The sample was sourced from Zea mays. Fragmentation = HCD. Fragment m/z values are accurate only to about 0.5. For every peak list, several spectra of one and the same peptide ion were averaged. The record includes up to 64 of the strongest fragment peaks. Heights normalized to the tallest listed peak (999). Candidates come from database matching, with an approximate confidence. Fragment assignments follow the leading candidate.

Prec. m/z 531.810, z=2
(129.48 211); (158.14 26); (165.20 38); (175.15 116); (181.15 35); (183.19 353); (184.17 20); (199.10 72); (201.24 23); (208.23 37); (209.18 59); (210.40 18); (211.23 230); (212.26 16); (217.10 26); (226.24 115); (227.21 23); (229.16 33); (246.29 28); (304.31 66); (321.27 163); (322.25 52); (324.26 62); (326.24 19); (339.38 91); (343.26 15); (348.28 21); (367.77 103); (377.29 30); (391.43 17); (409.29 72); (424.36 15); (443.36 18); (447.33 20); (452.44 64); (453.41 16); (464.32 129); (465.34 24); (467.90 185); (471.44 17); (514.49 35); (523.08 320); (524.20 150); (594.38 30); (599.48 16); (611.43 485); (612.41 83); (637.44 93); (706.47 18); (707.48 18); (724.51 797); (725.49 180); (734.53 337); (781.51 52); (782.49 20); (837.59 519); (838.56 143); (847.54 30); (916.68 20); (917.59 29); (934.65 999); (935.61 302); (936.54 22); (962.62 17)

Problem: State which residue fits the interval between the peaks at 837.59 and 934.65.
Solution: Peak-to-peak difference 97.06; matches proline (P), residue mass 97.05.

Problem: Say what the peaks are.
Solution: 175.15 [y1 +R]; 246.29 [y2 +A]; 377.29 [y3 +M]; 464.32 [y4 +S]; 611.43 [y5 +F]; 724.51 [y6 +I]; 837.59 [y7 +I]; 934.65 [y8 +P]; 467.90 [y8++]; 226.24 [b2 +KP]; 339.38 [b3 +I]; 452.44 [b4 +I]; 599.48 [b5 +F]; 158.14 [y1-NH3]; 229.16 [y2-NH3]; 447.33 [y4-NH3]; 594.38 [y5-NH3]; 706.47 [y6-H2O]; 916.68 [y8-H2O]; 917.59 [y8-NH3]; 208.23 [b2-H2O]; 209.18 [b2-NH3]; 321.27 [b3-H2O]; 523.08 [precursor-H2O++]; 453.41 [b4 isotope]; 465.34 [y4 isotope]; 612.41 [y5 isotope]; 725.49 [y6 isotope]; 838.56 [y7 isotope]; 935.61 [y8 isotope]

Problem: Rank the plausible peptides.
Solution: KPIIFSMAR (confidence 99%)

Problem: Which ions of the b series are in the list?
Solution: b2, b3, b4 and b5.